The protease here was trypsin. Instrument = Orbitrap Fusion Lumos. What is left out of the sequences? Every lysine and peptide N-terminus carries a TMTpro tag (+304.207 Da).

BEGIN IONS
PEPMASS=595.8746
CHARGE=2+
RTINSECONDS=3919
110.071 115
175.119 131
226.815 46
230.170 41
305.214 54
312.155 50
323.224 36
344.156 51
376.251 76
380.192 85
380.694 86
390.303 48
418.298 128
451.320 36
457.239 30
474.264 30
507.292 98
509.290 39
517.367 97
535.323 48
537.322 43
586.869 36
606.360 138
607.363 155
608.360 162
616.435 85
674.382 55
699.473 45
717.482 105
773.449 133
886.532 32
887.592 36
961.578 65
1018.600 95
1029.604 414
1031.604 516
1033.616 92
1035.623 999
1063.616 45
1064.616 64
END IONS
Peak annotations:
y1: 175.119
y4: 474.264
y6: 674.382
y7: 773.449
b1: 418.298
b2: 517.367
b3: 616.435
b4: 717.482
b6: 887.592
y3-NH3: 344.156
y4-NH3: 457.239
b4-H2O: 699.473
a1: 390.303
precursor-H2O++: 586.869
cleaved tag: 305.214
Best match: IVVTLGER
Est. probability: 0.99
Mods: only the fixed ones; Calculated monoisotopic mass: 1189.7355 Da; Precursor error: -0.7 ppm; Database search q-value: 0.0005